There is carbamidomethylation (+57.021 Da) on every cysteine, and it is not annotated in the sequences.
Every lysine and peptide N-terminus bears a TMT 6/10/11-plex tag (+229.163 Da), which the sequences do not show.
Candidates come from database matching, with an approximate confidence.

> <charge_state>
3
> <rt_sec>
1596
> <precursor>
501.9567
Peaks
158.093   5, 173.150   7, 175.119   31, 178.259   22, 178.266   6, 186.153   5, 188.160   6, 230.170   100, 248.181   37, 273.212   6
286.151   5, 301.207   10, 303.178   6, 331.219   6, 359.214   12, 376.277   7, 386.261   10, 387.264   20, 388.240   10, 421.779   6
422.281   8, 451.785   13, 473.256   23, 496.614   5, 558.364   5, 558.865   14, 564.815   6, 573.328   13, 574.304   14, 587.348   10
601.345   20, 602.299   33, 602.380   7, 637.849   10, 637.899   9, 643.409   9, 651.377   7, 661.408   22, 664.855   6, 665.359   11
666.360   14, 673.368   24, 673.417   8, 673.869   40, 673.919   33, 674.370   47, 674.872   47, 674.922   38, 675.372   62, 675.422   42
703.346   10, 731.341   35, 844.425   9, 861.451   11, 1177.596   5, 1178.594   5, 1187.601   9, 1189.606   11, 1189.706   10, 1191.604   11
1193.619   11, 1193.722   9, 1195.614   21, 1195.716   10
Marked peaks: y1 175.119; y2 303.178; y4++ 387.264; y5++ 451.785; y7++ 573.328; b1 359.214; b2 473.256; b3 602.299; b4 731.341; b5 844.425; b6++ 601.345; y1-NH3 158.093; y2-NH3 286.151; y3-NH3 643.409; y7-NH3++ 564.815; a1 331.219; a3 574.304; a4 703.346; whole tag 230.170
Peptide: ENEELKQR (very strong, 99%)
Formula: C58[13C]8H112N16[15N]2O21
Monoisotopic mass: 1502.8459 Da
Share of listed intensity explained: 34%
Bond coverage: 7 of 7
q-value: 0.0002
Observed mass: 1502.848 Da

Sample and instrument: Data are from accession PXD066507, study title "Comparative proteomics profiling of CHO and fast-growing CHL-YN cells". Species sampled: Cricetulus griseus. The sample: tmt channels: CHO-K1-IgG cells, CHL-YN-IgG cells, lung tissue (triplicates); fraction: 24. The proteins underwent trypsin digestion. Precursors were fragmented using HCD; instrument: Orbitrap Fusion Lumos.